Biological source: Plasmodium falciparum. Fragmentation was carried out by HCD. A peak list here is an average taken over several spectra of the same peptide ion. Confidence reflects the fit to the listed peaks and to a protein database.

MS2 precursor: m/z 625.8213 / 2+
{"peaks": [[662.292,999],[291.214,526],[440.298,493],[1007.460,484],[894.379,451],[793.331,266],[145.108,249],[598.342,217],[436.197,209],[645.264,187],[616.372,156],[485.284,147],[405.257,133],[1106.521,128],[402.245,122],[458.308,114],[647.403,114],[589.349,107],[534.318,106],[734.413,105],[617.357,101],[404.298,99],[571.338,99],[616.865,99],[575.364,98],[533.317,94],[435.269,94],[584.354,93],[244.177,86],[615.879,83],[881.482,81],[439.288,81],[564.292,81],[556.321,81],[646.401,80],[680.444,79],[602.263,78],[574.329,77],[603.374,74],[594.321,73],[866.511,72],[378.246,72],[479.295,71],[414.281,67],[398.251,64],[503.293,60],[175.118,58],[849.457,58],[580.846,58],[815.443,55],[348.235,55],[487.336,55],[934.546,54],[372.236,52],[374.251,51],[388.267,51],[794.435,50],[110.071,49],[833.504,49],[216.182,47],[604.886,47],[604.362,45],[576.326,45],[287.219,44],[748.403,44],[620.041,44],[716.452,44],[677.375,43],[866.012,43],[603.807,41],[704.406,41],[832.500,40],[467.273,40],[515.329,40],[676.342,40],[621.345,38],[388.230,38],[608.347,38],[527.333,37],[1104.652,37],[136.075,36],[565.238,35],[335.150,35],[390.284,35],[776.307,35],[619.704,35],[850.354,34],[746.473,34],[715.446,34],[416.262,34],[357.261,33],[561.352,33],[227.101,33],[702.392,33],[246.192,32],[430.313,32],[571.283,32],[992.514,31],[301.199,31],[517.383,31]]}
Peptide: (+144.10)-VLTMPETC(+57.02)R
Confidence: almost certain
Alternative assignments: none found
Modified residues: an iTRAQ 4-plex tag on the N-terminus and carbamidomethylation on C8 | Molecular formula: C49[13C]3H91N14[15N]O16S2 | Calculated monoisotopic mass: 1249.6281 Da | Order not shown by the fragments: none
Fragment annotation: {"662.29": "y5+", "440.30": "b3-H2O+", "1007.46": "y8+", "894.38": "y7+", "793.33": "y6+", "145.11": "tag ion", "436.20": "y3+", "645.26": "y5-NH3+", "458.31": "b3+", "589.35": "b4+", "571.34": "b4-H2O+", "244.18": "b1+", "175.12": "y1+", "815.44": "b6+", "216.18": "a1+", "565.24": "y4+", "335.15": "y2+", "776.31": "y6-NH3+", "357.26": "b2+", "561.35": "a4+", "430.31": "a3+"}